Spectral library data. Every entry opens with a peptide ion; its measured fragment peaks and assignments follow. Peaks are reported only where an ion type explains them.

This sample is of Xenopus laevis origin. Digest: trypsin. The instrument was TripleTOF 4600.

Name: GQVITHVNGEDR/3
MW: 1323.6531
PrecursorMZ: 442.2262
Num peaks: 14
268.134 29 b3-17
285.156 42 b3
451.267 42 int VITH
476.214 70 y4
573.230 33 y5-17
590.253 252 y5
689.332 325 y6
826.379 135 y7
927.430 443 y8
1040.516 584 y9
1121.560 46 y10-18
1139.586 999 y10
1249.635 79 y11-18
1250.609 154 y11-17
Conf.: high, 99%

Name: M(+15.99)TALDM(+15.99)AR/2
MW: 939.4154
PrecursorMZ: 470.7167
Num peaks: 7
249.093 643 b2
508.215 703 y4
621.311 999 y5
628.346 974 y6-64
692.336 432 y6
776.382 210 y7-17
793.398 284 y7
Conf.: high, 99%

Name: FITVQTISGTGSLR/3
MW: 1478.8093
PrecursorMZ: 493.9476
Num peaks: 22
233.165 166 a2
261.161 94 b2
344.199 96 b3-18
362.209 95 b3
375.240 32 y3
432.258 169 y4
443.269 80 b4-18
461.280 30 b4
533.308 83 y5
572.328 30 y6-18
589.346 35 b5
590.331 254 y6
658.357 38 y13-17^2
659.350 97 y7-18
672.371 49 b6-18
677.364 999 y7
690.390 59 b6
772.424 26 y8-18
785.473 26 b7-18
790.455 93 y8
891.511 71 y9
1001.560 79 y10-18
Conf.: high, 99%

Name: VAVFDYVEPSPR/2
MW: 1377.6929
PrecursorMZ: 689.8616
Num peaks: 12
247.145 74 int VF
255.148 112 y2-17
433.215 112 int AVFD
456.262 663 y4
567.293 112 y5-18
585.303 255 y5
684.370 285 y6
847.440 744 y7
962.473 580 y8
1109.533 999 y9
1208.610 112 y10
1279.663 74 y11
Conf.: high, 99%

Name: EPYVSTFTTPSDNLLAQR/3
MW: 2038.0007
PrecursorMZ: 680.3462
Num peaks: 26
209.094 69 b2-18
286.157 123 y2-17
303.176 112 y2
360.195 120 int PYV
372.160 234 b3-18
374.215 528 y3
471.229 457 b4-18
487.304 872 y4
527.255 191 int PSDNL
557.800 96 y10^2
558.271 165 b5-18
600.387 122 y5
673.346 64 y12-17^2
677.320 122 b6
697.409 158 y6-17
714.436 607 y6
806.378 142 b7-18
812.443 67 y7-17
824.399 98 b7
829.459 356 y7
898.482 70 y8-18
899.478 157 y8-17
907.424 90 b8-18
916.496 745 y8
995.533 361 y9-18
1013.550 999 y9
Conf.: high, 99%